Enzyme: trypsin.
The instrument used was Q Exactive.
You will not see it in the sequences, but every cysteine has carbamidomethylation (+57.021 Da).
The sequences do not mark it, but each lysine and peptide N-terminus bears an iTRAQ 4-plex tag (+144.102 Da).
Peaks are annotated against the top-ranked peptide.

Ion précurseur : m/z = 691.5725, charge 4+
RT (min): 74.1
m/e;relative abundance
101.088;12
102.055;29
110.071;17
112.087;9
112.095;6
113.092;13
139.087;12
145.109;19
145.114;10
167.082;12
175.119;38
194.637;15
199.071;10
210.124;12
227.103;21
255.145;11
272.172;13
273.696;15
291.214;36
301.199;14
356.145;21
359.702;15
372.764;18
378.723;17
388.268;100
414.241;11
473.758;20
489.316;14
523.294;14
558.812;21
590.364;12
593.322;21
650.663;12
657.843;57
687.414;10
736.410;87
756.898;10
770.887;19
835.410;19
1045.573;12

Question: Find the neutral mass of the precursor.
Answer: Result 2762.261 Da; calc: (m/z − 1.00728) × 4.

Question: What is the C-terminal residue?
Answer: Lysine (K).

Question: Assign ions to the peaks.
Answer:
- y1 +K, 291.214
- y2 +P, 388.268
- y2++, 194.637
- y3 +T, 489.316
- y4 +T, 590.364
- y5 +P, 687.414
- b6++, 473.758
- b7 +V, 1045.573
- b7++, 523.294
- b8++ +A, 558.812
- y6-H3PO4++, 378.723
- y7-H3PO4++, 414.241
- b9-H3PO4++, 593.322
- b10-H3PO4++, 657.843
- b12-H3PO4++, 770.887
- b13-H3PO4++, 835.410
- internal EP, 227.103
- internal EPE, 356.145
- imm. E, 102.055
- tag ion, 145.109

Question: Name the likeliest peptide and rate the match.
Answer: SSPKEEVAS[Phospho]EPEEAAS[Phospho]PTTPK (firm, 99%)

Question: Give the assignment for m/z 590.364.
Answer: The ion y4 gives the peak at m/z 590.364; it corresponds to the last 4 residues (TTPK), charge 1+.